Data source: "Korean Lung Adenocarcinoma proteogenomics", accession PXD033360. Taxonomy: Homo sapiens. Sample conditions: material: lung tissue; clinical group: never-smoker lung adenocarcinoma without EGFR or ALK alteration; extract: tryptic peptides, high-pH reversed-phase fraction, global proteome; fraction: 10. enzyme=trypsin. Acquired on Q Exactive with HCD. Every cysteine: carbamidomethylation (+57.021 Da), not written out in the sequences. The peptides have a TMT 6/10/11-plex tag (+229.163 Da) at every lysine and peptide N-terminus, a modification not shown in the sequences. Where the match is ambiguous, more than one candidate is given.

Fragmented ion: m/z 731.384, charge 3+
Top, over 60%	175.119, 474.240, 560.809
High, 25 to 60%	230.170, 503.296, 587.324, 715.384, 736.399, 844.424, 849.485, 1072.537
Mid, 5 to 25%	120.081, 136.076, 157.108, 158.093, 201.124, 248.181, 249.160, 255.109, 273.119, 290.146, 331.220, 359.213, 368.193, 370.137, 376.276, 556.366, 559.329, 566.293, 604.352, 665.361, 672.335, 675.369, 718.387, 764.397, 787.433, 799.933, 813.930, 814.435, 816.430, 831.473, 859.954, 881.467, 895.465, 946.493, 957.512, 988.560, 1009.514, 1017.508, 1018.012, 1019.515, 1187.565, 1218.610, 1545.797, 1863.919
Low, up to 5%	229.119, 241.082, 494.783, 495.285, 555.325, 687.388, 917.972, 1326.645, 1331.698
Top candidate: EDLQELN[Deamidated]DRLAVYIDR, 99%
Mods: deamidation on N7
Chemical formula: C92[13C]4H155N24[15N]O33
Intensity explained: 81%
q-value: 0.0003
Taxon: Homo sapiens
Order not shown by the fragments: none
Peak assignments: 175.119 y1, 290.146 y2, 566.293 y4, 665.361 y5, 736.399 y6, 849.485 y7, 503.296 y8^2, 560.809 y9^2, 859.954 y14^2, 359.213 b1, 474.240 b2, 587.324 b3, 715.384 b4, 844.424 b5, 957.512 b6, 1072.537 b7, 1187.565 b8, 672.335 b9^2, 764.397 b11^2, 813.930 b12^2, 895.465 b13^2, 1009.514 b15^2, 157.108 y1-H2O, 158.093 y1-NH3, 273.119 y2-NH3, 718.387 y6-H2O, 831.473 y7-H2O, 988.560 y8-NH3, 494.783 y8-NH3^2, 1218.610 y10-NH3, 1331.698 y11-NH3, 1326.645 b9-NH3, 331.220 a1, 559.329 a3, 687.388 a4, 816.430 a5, 201.124 int. DL-CO, 229.119 int. DL, 136.076 immonium Y, 230.170 tag ion, 495.285 y8-NH3^2 isotope, 814.435 b12^2 isotope